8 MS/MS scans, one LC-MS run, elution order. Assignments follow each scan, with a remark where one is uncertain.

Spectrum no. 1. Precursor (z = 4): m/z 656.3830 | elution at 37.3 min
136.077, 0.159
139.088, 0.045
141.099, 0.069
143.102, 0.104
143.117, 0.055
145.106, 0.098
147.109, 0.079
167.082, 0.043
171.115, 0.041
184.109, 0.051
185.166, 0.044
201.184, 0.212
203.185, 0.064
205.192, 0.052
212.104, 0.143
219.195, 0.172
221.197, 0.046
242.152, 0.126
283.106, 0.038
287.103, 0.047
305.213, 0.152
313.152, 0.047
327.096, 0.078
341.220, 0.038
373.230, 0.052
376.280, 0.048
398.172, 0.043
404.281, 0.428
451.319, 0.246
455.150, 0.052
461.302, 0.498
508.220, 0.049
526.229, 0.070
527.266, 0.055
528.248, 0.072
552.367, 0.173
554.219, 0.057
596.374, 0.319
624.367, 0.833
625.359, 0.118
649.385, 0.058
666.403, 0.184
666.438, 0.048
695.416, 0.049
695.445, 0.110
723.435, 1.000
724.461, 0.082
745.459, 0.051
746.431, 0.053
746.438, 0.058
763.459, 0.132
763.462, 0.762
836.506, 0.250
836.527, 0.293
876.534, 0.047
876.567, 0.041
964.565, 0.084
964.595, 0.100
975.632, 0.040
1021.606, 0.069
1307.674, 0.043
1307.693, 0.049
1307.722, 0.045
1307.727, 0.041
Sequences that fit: {"[iTRAQ8plex]-VGYVIQGNN[Deamidated]GVAGIVLPNTK[iTRAQ8plex]": "moderate, 75%", "[iTRAQ8plex]-VGYVIQGN[Deamidated]NGVAGIVLPNTK[iTRAQ8plex]": "very low, 10%"}
Peak assignments (top candidate):
* 136.077 = Imm-Y
* 143.117 = internal VA-CO
* 171.115 = internal VA
* 184.109 = internal PN-CO
* 212.104 = internal PN
* 242.152 = internal IQ
* 305.213 = tag ion
* 313.152 = internal PNT
* 341.220 = internal VIQ
* 373.230 = y4-H2O++
* 404.281 = b1
* 451.319 = y1
* 461.302 = b2
* 552.367 = y2
* 596.374 = a3
* 624.367 = b3
* 649.385 = y3-NH3
* 666.403 = y3
* 695.445 = a4
* 723.435 = b4
* 745.459 = y4-H2O
* 746.438 = y4-NH3
* 763.462 = y4
* 836.527 = b5
* 1021.606 = b7
* 1307.693 = b10

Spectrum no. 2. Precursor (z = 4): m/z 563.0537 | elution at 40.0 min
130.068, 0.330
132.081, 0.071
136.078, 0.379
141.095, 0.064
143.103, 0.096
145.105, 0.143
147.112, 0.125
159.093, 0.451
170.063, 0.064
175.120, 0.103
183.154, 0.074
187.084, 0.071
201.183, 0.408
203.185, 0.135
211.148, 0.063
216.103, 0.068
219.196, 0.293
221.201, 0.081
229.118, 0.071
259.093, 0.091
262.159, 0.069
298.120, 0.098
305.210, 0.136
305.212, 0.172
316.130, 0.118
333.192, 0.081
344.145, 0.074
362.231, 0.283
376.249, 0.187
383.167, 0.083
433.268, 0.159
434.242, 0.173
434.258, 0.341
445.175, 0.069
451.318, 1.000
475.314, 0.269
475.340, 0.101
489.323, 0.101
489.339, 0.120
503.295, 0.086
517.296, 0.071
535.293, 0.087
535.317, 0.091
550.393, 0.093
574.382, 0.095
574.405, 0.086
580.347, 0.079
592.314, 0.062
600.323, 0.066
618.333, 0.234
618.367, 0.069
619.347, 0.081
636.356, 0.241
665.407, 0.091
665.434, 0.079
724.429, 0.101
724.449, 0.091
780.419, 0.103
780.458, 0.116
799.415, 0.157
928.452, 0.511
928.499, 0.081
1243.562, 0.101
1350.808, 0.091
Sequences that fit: {"[iTRAQ8plex]-ETTYEWELLNDVK[iTRAQ8plex] selected as M+1": "low, 60%", "[iTRAQ8plex]-ETTYEWELLN[Deamidated]DVK[iTRAQ8plex]": "low, 40%"}
The extra dalton could be deamidation or an isotope peak.
Peak assignments (top candidate):
* 136.078 = Imm-Y
* 159.093 = Imm-W
* 305.212 = tag ion
* 434.258 = b1
* 445.175 = internal EWE
* 451.318 = y1
* 517.296 = b2-H2O
* 535.293 = b2
* 550.393 = y2
* 618.333 = b3-H2O
* 636.356 = b3
* 665.407 = y3
* 799.415 = b4
* 928.452 = b5
* 1243.562 = b7

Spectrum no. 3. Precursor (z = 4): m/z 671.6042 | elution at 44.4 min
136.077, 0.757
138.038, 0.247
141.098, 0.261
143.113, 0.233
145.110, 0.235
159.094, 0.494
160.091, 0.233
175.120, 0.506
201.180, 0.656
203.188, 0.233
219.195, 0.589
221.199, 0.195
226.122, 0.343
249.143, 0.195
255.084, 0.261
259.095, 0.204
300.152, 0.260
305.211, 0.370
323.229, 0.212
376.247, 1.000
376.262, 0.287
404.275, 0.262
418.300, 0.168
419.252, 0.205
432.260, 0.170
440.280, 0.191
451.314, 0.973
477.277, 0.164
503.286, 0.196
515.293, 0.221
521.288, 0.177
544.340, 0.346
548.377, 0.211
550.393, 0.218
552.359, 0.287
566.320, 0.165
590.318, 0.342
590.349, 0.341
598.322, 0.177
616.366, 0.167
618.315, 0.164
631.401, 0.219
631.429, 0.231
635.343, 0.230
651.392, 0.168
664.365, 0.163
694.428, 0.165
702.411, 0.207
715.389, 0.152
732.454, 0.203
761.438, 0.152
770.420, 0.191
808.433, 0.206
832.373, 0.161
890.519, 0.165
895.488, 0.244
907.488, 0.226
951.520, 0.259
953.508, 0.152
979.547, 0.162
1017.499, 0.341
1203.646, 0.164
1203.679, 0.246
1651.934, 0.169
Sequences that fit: {"[iTRAQ8plex]-APAASGEEWQFPQAVAFSASGIR selected as M+2": "very high, 98%"}
Peak assignments:
* 159.094 = Imm-W
* 175.120 = y1
* 305.211 = tag ion
* 376.247 = b1
* 432.260 = y4
* 503.286 = y5
* 544.340 = b3
* 590.318 = y6
* 702.411 = b5
* 808.433 = y8
* 907.488 = y9
* 1017.499 = b8
* 1203.646 = y12

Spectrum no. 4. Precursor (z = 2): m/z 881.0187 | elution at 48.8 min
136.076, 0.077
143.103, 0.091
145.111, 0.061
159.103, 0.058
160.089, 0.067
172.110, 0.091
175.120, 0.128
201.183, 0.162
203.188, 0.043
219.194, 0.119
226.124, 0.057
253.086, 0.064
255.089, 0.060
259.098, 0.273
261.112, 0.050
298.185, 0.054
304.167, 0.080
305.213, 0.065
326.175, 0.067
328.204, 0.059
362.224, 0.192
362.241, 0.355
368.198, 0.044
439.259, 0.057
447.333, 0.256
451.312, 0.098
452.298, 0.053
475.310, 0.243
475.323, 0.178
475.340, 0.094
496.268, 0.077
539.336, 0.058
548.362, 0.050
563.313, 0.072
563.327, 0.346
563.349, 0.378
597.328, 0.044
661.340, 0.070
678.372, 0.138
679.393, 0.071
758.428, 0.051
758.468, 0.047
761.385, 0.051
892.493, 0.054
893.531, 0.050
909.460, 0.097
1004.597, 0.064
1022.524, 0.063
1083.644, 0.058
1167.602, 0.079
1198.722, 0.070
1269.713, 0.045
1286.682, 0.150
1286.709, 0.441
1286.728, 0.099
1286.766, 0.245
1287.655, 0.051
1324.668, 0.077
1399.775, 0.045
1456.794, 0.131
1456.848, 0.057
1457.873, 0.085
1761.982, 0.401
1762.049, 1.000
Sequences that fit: {"[iTRAQ8plex]-GIPADVLIN[Deamidated]AFGLR": "low, 50%"}
Peak assignments:
* 175.120 = y1
* 305.213 = tag ion
* 328.204 = y3-NH3
* 475.323 = b2
* 563.327 = y5
* 661.340 = y6-NH3
* 758.428 = b5
* 1198.722 = b9
* 1269.713 = b10
* 1286.709 = y12
* 1399.775 = y13
* 1456.794 = b12-NH3

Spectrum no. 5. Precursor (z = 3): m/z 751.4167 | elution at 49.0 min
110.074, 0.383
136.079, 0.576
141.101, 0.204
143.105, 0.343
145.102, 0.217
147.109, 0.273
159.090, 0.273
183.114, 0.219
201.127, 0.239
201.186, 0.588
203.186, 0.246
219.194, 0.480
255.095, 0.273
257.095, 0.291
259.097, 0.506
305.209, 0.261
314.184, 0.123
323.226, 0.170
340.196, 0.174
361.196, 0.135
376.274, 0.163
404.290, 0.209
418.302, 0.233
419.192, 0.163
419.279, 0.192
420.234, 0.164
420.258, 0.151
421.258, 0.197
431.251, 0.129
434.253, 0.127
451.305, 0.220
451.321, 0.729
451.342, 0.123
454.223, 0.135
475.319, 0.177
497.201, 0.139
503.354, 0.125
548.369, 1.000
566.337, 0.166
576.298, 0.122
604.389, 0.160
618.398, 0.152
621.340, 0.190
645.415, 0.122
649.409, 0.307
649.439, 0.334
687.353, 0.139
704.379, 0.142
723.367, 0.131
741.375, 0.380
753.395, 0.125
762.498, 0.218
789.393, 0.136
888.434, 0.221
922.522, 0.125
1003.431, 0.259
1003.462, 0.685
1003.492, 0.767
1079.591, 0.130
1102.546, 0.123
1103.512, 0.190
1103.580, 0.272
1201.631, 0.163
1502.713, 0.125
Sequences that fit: {"[iTRAQ8plex]-DSSFFDVVASQLTPK[iTRAQ8plex] selected as M+3": "high, 95%"}
Peak assignments:
* 305.209 = tag ion
* 420.234 = b1
* 451.321 = y1
* 497.201 = internal SFFD
* 548.369 = y2
* 576.298 = b3-H2O
* 649.409 = y3
* 723.367 = b4-H2O
* 741.375 = b4
* 762.498 = y4
* 888.434 = b5
* 1003.462 = b6
* 1102.546 = b7

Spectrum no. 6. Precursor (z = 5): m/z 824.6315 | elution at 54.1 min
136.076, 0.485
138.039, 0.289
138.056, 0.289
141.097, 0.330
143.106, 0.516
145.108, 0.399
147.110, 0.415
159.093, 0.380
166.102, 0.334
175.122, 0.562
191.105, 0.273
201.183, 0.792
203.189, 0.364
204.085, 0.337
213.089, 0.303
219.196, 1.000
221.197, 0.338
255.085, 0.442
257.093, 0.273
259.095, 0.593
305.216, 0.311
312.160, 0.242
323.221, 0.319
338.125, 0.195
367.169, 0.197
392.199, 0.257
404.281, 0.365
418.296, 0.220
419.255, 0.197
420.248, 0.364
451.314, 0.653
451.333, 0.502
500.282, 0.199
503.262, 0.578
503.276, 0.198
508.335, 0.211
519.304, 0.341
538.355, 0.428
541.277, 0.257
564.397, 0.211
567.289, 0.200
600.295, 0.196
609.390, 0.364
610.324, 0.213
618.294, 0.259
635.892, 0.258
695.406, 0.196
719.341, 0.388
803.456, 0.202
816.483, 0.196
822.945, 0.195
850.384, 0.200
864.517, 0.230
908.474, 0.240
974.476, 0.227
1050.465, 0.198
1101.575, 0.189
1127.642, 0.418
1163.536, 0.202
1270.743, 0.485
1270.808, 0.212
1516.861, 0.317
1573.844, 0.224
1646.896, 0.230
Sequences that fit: {"[iTRAQ8plex]-K[iTRAQ8plex]FGITDFVNPQDYDRPVQQVIAEMTN[Deamidated]GGVDR": "high, 90%"}
Peak assignments:
* 136.076 = Imm-Y
* 175.122 = y1
* 305.216 = tag ion
* 503.262 = y5
* 618.294 = y6
* 635.892 = b6++
* 719.341 = y7
* 850.384 = y8
* 864.517 = b10++
* 1050.465 = y10
* 1163.536 = y11

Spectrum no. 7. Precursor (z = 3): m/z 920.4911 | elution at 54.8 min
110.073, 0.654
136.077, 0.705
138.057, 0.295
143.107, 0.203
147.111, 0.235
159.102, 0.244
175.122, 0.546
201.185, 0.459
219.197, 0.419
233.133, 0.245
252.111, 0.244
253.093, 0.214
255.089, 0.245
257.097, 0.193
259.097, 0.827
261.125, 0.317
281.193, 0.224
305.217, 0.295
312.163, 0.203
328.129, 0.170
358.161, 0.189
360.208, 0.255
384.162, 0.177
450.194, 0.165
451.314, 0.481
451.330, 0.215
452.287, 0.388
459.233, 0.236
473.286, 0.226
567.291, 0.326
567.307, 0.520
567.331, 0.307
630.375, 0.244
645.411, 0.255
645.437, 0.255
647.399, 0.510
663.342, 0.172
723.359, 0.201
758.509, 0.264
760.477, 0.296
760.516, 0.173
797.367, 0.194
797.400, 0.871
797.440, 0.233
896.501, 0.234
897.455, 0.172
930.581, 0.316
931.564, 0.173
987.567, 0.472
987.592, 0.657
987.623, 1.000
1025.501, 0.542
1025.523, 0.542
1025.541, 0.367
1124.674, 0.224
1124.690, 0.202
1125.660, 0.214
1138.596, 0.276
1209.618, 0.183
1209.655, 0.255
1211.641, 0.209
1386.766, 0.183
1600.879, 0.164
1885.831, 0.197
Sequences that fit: {"[iTRAQ8plex]-FDTEVELAYFDHGGILPYVIR selected as M+1": "very high, 99%"}
Peak assignments:
* 110.073 = Imm-H
* 136.077 = Imm-Y
* 175.122 = y1
* 252.111 = internal HGG
* 358.161 = internal EVE
* 452.287 = b1
* 567.307 = b2
* 647.399 = y5
* 760.477 = y6
* 797.400 = b4
* 930.581 = y8
* 987.592 = y9
* 1025.501 = b6
* 1124.674 = y10
* 1138.596 = b7
* 1209.618 = b8
* 1386.766 = y12

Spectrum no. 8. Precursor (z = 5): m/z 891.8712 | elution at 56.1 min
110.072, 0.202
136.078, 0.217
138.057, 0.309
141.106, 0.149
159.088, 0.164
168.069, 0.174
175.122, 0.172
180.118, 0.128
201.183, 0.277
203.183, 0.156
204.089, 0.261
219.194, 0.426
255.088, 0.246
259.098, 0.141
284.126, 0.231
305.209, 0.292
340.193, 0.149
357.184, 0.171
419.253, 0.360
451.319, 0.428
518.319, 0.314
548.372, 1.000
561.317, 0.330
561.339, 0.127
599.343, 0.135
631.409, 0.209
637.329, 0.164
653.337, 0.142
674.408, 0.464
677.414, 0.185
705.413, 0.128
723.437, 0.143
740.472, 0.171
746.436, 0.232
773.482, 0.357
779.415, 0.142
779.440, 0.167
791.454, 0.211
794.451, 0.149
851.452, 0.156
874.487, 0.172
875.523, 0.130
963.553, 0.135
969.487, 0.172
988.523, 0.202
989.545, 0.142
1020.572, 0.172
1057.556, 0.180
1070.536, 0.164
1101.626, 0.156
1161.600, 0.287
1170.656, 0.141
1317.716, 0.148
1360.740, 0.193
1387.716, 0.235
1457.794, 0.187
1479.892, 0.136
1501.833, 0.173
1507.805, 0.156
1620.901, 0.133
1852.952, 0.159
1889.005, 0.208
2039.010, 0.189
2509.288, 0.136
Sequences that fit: {"[iTRAQ8plex]-NVLDQNIENLTSSRPPLVDDLFGDFSGSVGATNEPK[iTRAQ8plex] selected as M+1": "high, 90%"}
Peak assignments:
* 419.253 = b1
* 451.319 = y1
* 518.319 = b2
* 548.372 = y2
* 631.409 = b3
* 677.414 = y3
* 746.436 = b4
* 791.454 = y4
* 874.487 = b5
* 963.553 = y6
* 988.523 = b6
* 1020.572 = y7
* 1101.626 = b7
* 1457.794 = b10
* 1889.005 = b14

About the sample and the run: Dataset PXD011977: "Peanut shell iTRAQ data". The sample analysed here came from Arachis hypogaea. Conditions of this sample: run type: fraction series; material: shell; extract: high-pH reversed-phase peptide fraction; itraq channels: mixed treatment conditions. The digestion used trypsin. Which instrument? TripleTOF 5600.